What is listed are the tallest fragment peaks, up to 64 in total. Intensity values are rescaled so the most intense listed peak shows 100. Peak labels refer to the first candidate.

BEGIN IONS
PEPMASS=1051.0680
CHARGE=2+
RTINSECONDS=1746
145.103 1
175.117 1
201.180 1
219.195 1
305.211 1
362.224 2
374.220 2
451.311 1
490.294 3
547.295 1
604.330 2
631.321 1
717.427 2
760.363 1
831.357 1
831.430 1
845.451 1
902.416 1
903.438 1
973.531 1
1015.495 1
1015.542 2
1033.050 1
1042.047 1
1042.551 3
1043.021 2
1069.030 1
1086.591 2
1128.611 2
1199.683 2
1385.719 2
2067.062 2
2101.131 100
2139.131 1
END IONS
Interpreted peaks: 175.117 y1, 305.211 tag ion, 374.220 y3, 490.294 b2, 604.330 b4, 631.321 y5, 717.427 b5, 760.363 y6, 902.416 y8, 973.531 b7, 1042.047 p-H2O^2, 1042.551 p-NH3^2, 1128.611 y10, 1199.683 b9, 2101.131 p
Likeliest peptide: [+304.2054]-GQGGIQQLLAAEQEAQR
Match confidence: good
Formula: C81[13C]7H149N28[15N]O30; Theoretical neutral mass: 2100.1230 Da; Bonds covered: 9 of 16; Protein match: V-type proton ATPase subunit G (Ahy_A02g005487, A0A445E6W3); Position in protein: 6-22; Precursor neutral mass: 2100.121 Da; Stretches of unproven order: G1-Q2, Q13-E14, A15-Q16

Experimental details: The specimen is from Arachis hypogaea. Experimental condition: run type: fraction series; material: shell; extract: high-pH reversed-phase peptide fraction; itraq channels: mixed treatment conditions. The peptides come from proteins digested with trypsin. These spectra were measured on TripleTOF 5600.